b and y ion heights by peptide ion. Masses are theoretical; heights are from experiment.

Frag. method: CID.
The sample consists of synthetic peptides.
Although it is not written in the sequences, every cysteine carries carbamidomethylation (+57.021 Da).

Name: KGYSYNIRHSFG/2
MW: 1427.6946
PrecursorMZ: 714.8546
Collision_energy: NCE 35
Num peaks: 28
223.108 25 y_2
310.140 30 y_3
349.187 86 b_3
357.166 56 b_6²⁺
415.717 12 y_7²⁺
436.219 66 b_4
447.199 205 y_4
491.759 32 b_8²⁺
497.249 66 y_8²⁺
540.765 183 y_9²⁺
560.288 358 b_9²⁺
599.282 202 b_5
603.300 999 y_5
603.804 999 b_10²⁺
622.296 398 y_10²⁺
650.807 798 y_11²⁺
677.339 559 b_11²⁺
716.384 18 y_6
826.409 193 b_7
830.427 630 y_7
982.510 391 b_8
993.490 477 y_8
1080.522 638 y_9
1119.569 79 b_9
1206.601 7 b_10
1243.585 181 y_10
1300.607 506 y_11
1353.670 1 b_11

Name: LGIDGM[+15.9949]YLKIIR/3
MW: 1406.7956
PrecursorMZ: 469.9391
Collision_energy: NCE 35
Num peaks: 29
171.113 49 b_2
175.119 4 y_1
201.147 3 y_3²⁺
265.195 3 y_4²⁺
284.197 27 b_3
288.203 4 y_2
321.737 5 y_5²⁺
399.224 49 b_4
401.287 7 y_3
403.268 6 y_6²⁺
456.245 3 b_5
476.786 4 y_7²⁺
504.265 1 b_9²⁺
505.297 216 y_8²⁺
529.382 5 y_4
560.807 1 b_10²⁺
562.810 721 y_9²⁺
603.281 1 b_6
619.352 419 y_10²⁺
642.466 4 y_5
647.863 999 y_11²⁺
766.344 2 b_7
805.529 1 y_6
879.428 1 b_8
952.565 1 y_7
1007.523 1 b_9
1009.586 1 y_8
1120.607 1 b_10
1124.613 1 y_9

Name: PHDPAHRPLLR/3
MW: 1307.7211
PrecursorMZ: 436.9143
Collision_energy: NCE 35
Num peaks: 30
175.119 75 y_1
201.147 28 y_3²⁺
224.103 5 b_4²⁺
235.119 350 b_2
249.674 6 y_4²⁺
288.203 18 y_2
327.724 30 y_5²⁺
328.151 65 b_6²⁺
350.146 300 b_3
396.254 50 y_6²⁺
401.287 98 y_3
406.202 233 b_7²⁺
431.772 489 y_7²⁺
447.199 25 b_4
454.728 18 b_8²⁺
480.299 999 y_8²⁺
498.340 36 y_4
511.270 68 b_9²⁺
518.236 36 b_5
537.812 556 y_9²⁺
567.812 35 b_10²⁺
606.341 291 y_10²⁺
654.441 7 y_5
655.295 17 b_6
791.500 1 y_6
811.396 8 b_7
862.537 1 y_7
908.449 1 b_8
959.590 4 y_8
1021.533 1 b_9

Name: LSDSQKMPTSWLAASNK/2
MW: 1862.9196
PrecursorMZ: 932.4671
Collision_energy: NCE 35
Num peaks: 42
261.156 4 y_2
316.150 9 b_3
348.188 44 y_3
403.182 14 b_4
419.225 63 y_4
444.218 12 b_8²⁺
489.256 5 y_9²⁺
490.262 79 y_5
531.241 68 b_5
537.783 4 y_10²⁺
538.258 2 b_10²⁺
603.303 110 y_11²⁺
603.346 110 y_6
631.298 8 b_11²⁺
659.336 109 b_6
667.350 20 y_12²⁺
723.358 25 b_13²⁺
731.380 26 y_13²⁺
758.877 13 b_14²⁺
774.896 145 y_14²⁺
789.425 45 y_7
790.376 433 b_7
802.393 18 b_15²⁺
832.409 76 y_15²⁺
859.414 25 b_16²⁺
875.925 33 y_16²⁺
876.457 73 y_8
887.429 29 b_8
977.505 28 y_9
988.477 29 b_9
1074.558 999 y_10
1075.509 412 b_10
1205.598 445 y_11
1261.588 58 b_11
1333.693 140 y_12
1374.672 80 b_12
1445.709 83 b_13
1461.752 4 y_13
1516.746 75 b_14
1548.784 5 y_14
1603.778 19 b_15
1663.811 6 y_15

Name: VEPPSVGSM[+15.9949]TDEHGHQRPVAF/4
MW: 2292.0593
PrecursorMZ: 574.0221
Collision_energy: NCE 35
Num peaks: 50
166.086 13 y_1
229.118 999 b_2
237.123 4 y_2
285.493 1 y_7³⁺
326.171 19 b_3
350.186 10 y_9³⁺
359.206 7 y_6²⁺
393.200 11 y_10³⁺
423.224 8 b_4
427.735 5 y_7²⁺
431.543 5 y_11³⁺
433.245 28 y_4
456.246 27 y_8²⁺
465.225 21 y_12³⁺
510.256 42 b_5
514.237 59 y_13³⁺
524.775 74 y_9²⁺
526.228 32 b_15³⁺
543.248 164 y_14³⁺
562.255 154 y_15³⁺
589.297 105 y_10²⁺
589.346 105 y_5
595.278 44 y_16³⁺
609.324 83 b_6
624.288 58 y_17³⁺
646.810 64 y_11²⁺
656.639 158 y_18³⁺
666.346 57 b_7
686.322 18 b_19³⁺
688.990 225 y_19³⁺
697.334 284 y_12²⁺
710.001 133 b_20³⁺
717.404 35 y_6
720.309 46 b_14²⁺
753.378 11 b_8
770.852 65 y_13²⁺
788.838 8 b_15²⁺
814.368 72 y_14²⁺
842.878 177 y_15²⁺
852.868 1 b_16²⁺
854.463 5 y_7
892.413 8 y_16²⁺
900.413 3 b_9
911.485 11 y_8
935.929 8 y_17²⁺
984.455 16 y_18²⁺
1064.497 2 b_20²⁺
1116.488 1 b_11
1177.586 1 y_10
1382.589 1 b_13

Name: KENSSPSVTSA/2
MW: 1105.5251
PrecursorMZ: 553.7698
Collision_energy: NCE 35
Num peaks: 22
177.087 224 y_2
258.145 5 b_2
278.135 381 y_3
322.156 4 b_6²⁺
372.188 26 b_3
377.203 50 y_4
415.206 42 b_8²⁺
459.220 165 b_4
464.235 54 y_5
465.730 245 b_9²⁺
509.246 654 b_10²⁺
546.252 842 b_5
561.288 588 y_6
643.305 49 b_6
648.320 165 y_7
730.337 90 b_7
735.352 48 y_8
829.405 999 b_8
849.395 22 y_9
930.453 758 b_9
978.437 6 y_10
1017.485 15 b_10

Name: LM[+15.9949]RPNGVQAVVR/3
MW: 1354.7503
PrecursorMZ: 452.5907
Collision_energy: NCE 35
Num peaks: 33
175.119 47 y_1
187.132 9 y_3²⁺
209.118 3 b_3²⁺
222.650 5 y_4²⁺
261.127 19 b_2
274.187 81 y_2
286.679 114 y_5²⁺
314.665 24 b_5²⁺
336.214 52 y_6²⁺
343.176 65 b_6²⁺
364.724 3 y_7²⁺
373.256 182 y_3
392.710 523 b_7²⁺
417.228 78 b_3
421.746 2 y_8²⁺
444.293 503 y_4
456.740 6 b_8²⁺
470.272 47 y_9²⁺
492.258 69 b_9²⁺
514.281 2 b_4
541.792 27 b_10²⁺
548.323 146 y_10²⁺
572.352 999 y_5
591.327 17 b_11²⁺
621.840 125 y_11²⁺
628.324 30 b_5
671.420 37 y_6
685.345 73 b_6
728.441 8 y_7
784.413 148 b_7
842.484 2 y_8
912.472 5 b_8
983.509 3 b_9

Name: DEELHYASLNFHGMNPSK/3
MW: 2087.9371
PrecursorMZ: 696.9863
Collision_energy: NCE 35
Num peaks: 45
223.124 4 y_4²⁺
234.145 35 y_2
245.077 173 b_2
317.155 9 y_6²⁺
331.198 170 y_3
374.119 279 b_3
385.684 229 y_7²⁺
394.167 24 b_6²⁺
445.241 124 y_4
459.219 160 y_8²⁺
473.201 28 b_8²⁺
487.203 100 b_4
516.240 141 y_9²⁺
572.782 302 y_10²⁺
576.281 132 y_5
586.765 445 b_10²⁺
616.298 550 y_11²⁺
624.262 357 b_5
633.302 999 y_6
651.817 759 y_12²⁺
728.828 283 b_12²⁺
733.348 815 y_13²⁺
770.361 475 y_7
787.326 347 b_6
801.878 937 y_14²⁺
858.363 786 b_7
858.420 786 y_15²⁺
879.881 746 b_15²⁺
917.430 177 y_8
922.941 227 y_16²⁺
928.407 156 b_16²⁺
945.395 77 b_8
971.923 268 b_17²⁺
987.462 60 y_17²⁺
1031.473 103 y_9
1058.479 71 b_9
1144.557 12 y_10
1172.522 198 b_10
1231.589 43 y_11
1302.626 62 y_12
1319.590 124 b_11
1456.649 3 b_12
1465.689 24 y_13
1513.671 6 b_13
1644.711 2 b_14

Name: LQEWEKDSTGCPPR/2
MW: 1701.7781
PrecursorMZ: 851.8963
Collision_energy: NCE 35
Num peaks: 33
242.150 36 b_2
272.172 25 y_2
369.224 423 y_3
371.193 163 b_3
445.195 56 y_8²⁺
465.222 1 b_7²⁺
509.243 68 y_9²⁺
529.255 166 y_4
557.272 113 b_4
559.262 34 b_9²⁺
586.277 312 y_5
666.804 370 y_11²⁺
667.788 130 b_11²⁺
686.314 179 b_5
687.324 346 y_6
716.314 1 b_12²⁺
731.325 722 y_12²⁺
764.840 16 b_13²⁺
774.356 896 y_7
795.354 172 y_13²⁺
814.409 69 b_6
889.383 999 y_8
929.436 346 b_7
1016.468 77 b_8
1017.478 823 y_9
1117.516 91 b_9
1146.521 561 y_10
1174.537 44 b_10
1332.600 342 y_11
1334.568 396 b_11
1431.621 12 b_12
1461.643 204 y_12
1528.674 14 b_13

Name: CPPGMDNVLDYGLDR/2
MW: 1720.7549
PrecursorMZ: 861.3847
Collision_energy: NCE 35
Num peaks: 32
258.091 10 b_2
290.146 12 y_2
355.143 18 b_3
403.230 12 y_3
412.165 18 b_4
426.217 3 y_7²⁺
460.251 88 y_4
543.205 46 b_5
590.286 4 y_10²⁺
623.315 346 y_5
655.806 12 y_11²⁺
658.232 52 b_6
684.317 7 y_12²⁺
732.843 999 y_13²⁺
738.342 188 y_6
772.275 50 b_7
781.369 246 y_14²⁺
851.426 186 y_7
871.344 23 b_8
950.494 61 y_8
984.428 50 b_9
1064.537 167 y_9
1099.455 158 b_10
1179.564 153 y_10
1262.518 25 b_11
1310.604 52 y_11
1319.539 7 b_12
1367.626 47 y_12
1432.624 12 b_13
1464.679 305 y_13
1547.651 28 b_14
1561.732 3 y_14